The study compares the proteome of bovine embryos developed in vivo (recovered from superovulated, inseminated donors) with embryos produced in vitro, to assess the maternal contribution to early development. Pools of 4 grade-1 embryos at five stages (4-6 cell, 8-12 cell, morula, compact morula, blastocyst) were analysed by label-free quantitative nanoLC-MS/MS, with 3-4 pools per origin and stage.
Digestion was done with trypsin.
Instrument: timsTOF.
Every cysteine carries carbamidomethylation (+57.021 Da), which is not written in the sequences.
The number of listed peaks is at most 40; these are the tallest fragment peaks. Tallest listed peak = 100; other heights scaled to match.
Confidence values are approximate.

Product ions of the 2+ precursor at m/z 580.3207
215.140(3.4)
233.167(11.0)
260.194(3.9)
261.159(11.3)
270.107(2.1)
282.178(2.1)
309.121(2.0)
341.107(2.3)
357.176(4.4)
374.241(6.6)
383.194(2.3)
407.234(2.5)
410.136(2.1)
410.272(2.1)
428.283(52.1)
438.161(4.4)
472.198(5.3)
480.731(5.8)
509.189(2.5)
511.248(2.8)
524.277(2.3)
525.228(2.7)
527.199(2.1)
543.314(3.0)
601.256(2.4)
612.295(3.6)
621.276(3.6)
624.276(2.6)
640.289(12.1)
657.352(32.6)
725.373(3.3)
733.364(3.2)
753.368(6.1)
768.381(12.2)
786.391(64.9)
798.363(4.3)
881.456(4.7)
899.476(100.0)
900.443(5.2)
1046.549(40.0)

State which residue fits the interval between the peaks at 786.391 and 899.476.
The observed gap, 113.085, agrees with the residue mass of leucine or isoleucine (L/I), 113.084.

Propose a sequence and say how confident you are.
IFLENDPALK
Match probability: 99%

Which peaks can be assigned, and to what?
260.19 y2 +LK, 428.28 y4 +PA, 543.31 y5 +D, 657.35 y6 +N, 786.39 y7 +E, 899.48 y8 +L, 1046.55 y9 +F, 261.16 b2 +IF, 374.24 b3 +L, 900.44 b8, 410.27 y4-H2O, 768.38 y7-H2O, 881.46 y8-H2O, 233.17 a2, 282.18 internal PAL, 357.18 internal LEN, 472.20 internal LEND

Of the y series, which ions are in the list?
y2, y4, y5, y6, y7, y8 and y9.

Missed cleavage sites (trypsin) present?
None present.